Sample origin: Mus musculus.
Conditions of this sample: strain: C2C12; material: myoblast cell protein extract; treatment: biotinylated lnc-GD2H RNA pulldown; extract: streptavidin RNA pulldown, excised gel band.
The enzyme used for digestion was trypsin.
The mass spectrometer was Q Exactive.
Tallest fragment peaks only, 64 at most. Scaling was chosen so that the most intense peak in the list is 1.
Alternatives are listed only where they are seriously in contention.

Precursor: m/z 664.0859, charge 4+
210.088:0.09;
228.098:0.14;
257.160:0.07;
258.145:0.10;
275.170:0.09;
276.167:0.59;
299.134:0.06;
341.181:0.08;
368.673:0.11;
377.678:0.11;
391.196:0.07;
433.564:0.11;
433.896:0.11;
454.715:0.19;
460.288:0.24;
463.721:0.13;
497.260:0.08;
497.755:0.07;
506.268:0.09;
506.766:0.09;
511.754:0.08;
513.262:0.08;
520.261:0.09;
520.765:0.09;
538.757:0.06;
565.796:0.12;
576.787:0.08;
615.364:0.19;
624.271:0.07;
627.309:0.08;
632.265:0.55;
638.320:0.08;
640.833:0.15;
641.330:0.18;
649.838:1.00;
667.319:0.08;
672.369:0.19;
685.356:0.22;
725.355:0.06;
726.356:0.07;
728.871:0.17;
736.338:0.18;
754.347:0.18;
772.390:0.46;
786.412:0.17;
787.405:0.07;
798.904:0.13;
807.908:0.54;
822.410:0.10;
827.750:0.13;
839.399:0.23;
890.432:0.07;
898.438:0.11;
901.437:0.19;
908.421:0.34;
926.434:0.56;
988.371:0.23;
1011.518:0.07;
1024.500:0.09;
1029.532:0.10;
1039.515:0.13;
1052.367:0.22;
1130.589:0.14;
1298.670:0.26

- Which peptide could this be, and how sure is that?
  ATPRPDSNSLASSAPATKDNPDGKQK (0.99)

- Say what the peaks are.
  257.160 y2-H2O; 258.145 y2-NH3; 275.170 y2; 341.181 int(APAT); 433.564 y12^3; 433.896 y12^3 M+1; 454.715 b9-H2O^2; 460.288 y4; 463.721 b9^2; 506.268 b5-NH3; 511.754 b10-NH3^2; 520.261 b10^2; 520.765 b10^2 M+1; 565.796 y10^2; 627.309 int(PATKDN); 638.320 b6; 640.833 y12-H2O^2; 641.330 y12-NH3^2; 649.838 y12^2; 667.319 int(PRPDSN); 672.369 y6; 685.356 y13^2; 725.355 b7; 728.871 y14^2; 772.390 y15^2; 786.412 y7; 798.904 y16-H2O^2; 807.908 y16^2; 827.750 y24^3; 839.399 b8; 898.438 a9; 901.437 y8; 908.421 b9-H2O; 926.434 b9; 1011.518 y9-H2O; 1029.532 y9; 1039.515 b10; 1130.589 y10; 1298.670 y12

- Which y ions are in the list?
  y2, y4, y6, y7, y8, y9, y10, y12, y13, y14, y15, y16 and y24.

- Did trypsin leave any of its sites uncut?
  2; cleavage was missed after K18 and K24.